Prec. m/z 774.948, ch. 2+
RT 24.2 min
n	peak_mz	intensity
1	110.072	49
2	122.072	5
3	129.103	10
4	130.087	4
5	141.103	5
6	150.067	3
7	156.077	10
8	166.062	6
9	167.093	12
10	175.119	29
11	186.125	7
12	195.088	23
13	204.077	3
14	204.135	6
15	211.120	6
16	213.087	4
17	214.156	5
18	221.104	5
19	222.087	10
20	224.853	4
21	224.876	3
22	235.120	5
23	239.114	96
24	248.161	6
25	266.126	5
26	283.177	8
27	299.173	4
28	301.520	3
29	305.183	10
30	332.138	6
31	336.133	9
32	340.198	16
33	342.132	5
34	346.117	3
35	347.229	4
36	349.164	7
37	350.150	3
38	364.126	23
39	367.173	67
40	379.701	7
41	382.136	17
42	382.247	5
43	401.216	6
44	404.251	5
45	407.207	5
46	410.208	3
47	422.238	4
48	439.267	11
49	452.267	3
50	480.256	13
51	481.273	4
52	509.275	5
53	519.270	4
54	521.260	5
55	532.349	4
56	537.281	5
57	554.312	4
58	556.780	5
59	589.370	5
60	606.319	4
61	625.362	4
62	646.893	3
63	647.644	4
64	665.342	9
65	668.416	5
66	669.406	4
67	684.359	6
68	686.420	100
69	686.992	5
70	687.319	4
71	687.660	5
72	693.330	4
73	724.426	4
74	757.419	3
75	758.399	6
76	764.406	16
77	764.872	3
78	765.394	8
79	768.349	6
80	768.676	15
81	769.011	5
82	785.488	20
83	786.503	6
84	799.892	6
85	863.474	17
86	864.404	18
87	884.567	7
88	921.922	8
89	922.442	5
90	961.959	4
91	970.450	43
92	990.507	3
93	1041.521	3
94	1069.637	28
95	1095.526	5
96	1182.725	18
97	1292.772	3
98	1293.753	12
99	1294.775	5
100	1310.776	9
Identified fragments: 248.161 y2; 347.229 y3; 532.349 y4; 589.370 y5; 686.420 y6; 785.488 y7; 884.567 y8; 1069.637 y10; 1182.725 y11; 1310.776 y12; 724.426 y13++; 239.114 b2; 367.173 b3; 480.256 b4; 537.281 b5; 665.342 b6; 764.406 b7; 863.474 b8; 509.275 b10++; 129.103 y1-H2O; 130.087 y1-NH3; 668.416 y6-H2O; 669.406 y6-NH3; 1292.772 y12-H2O; 1293.753 y12-NH3; 646.893 y12-H2O++; 221.104 b2-H2O; 349.164 b3-H2O; 350.150 b3-NH3; 519.270 b5-H2O; 211.120 a2; 266.126 int(HQ); 299.173 int(QIG); 340.198 int(PGK[Carbamidomethyl]); 439.267 int(VPGK[Carbamidomethyl]); 110.072 imm H
Leading candidate: THQIGQVVPGK[Carbamidomethyl]VTK (confidence 50%); alternatively THQIGQVVPGKVTK[Carbamidomethyl] (confidence 15%)
The doubt is over which residue is modified.
Precursor neutral mass: 1547.881 Da

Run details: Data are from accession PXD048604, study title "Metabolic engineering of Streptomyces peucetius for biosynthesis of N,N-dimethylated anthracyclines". This sample is of Streptomyces peucetius subsp. caesius origin. The digesting enzyme was trypsin. MS2 spectra: HCD, acquired on Q Exactive HF.